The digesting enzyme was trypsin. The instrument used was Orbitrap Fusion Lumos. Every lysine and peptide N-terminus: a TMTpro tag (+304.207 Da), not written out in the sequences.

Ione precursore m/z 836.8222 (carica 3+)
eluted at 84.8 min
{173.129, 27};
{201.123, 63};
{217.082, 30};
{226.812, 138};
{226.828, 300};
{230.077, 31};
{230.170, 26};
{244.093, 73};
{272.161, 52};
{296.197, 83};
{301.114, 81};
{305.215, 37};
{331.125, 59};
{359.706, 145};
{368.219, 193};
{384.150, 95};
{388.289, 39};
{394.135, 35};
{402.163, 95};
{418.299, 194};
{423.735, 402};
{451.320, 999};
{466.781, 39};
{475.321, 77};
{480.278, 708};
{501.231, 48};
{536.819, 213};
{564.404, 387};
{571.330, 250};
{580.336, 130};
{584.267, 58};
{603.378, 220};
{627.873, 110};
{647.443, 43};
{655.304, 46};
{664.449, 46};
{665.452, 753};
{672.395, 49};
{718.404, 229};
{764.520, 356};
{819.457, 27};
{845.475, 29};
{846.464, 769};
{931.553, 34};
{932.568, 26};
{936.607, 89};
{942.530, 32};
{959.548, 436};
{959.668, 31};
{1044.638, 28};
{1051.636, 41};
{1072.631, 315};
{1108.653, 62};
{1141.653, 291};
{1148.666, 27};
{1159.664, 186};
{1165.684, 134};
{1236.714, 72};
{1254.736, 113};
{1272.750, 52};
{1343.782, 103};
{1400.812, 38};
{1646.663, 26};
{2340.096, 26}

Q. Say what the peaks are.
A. 173.129 is internal LS-CO, 201.123 is internal LS, 217.082 is internal DT, 230.077 is internal GGD, 244.093 is internal QD, 272.161 is internal SLA, 301.114 is internal GQD, 305.215 is whole tag, 331.125 is internal GGDT, 418.299 is b1, 451.320 is y1, 475.321 is b2, 564.404 is y2, 603.378 is b3, 647.443 is y3-H2O, 665.452 is y3, 718.404 is b4, 764.520 is y4, 846.464 is b5, 931.553 is a6, 936.607 is y6, 942.530 is b6-NH3, 959.548 is b6, 1044.638 is a7, 1051.636 is y7, 1072.631 is b7, 1108.653 is y8, 1141.653 is b8-H2O, 1159.664 is b8, 1165.684 is y9, 1236.714 is y10, 1254.736 is b9-H2O, 1272.750 is b9, 1343.782 is b10, 1400.812 is b11

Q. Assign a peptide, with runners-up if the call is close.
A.
#1 LGQDQLLSLAGGDTAVTIK (very high, 99%)

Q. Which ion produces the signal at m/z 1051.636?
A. The ion observed at m/z 1051.636 is y7. It represents the last 7 residues (DTAVTIK), charge 1+.

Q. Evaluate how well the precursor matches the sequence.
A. Theoretical m/z = 836.8225, thus error = -0.3 ppm.

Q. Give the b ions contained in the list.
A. b1, b2, b3, b4, b5, b6, b7, b8, b9, b10 and b11.

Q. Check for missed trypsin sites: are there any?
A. Zero missed sites.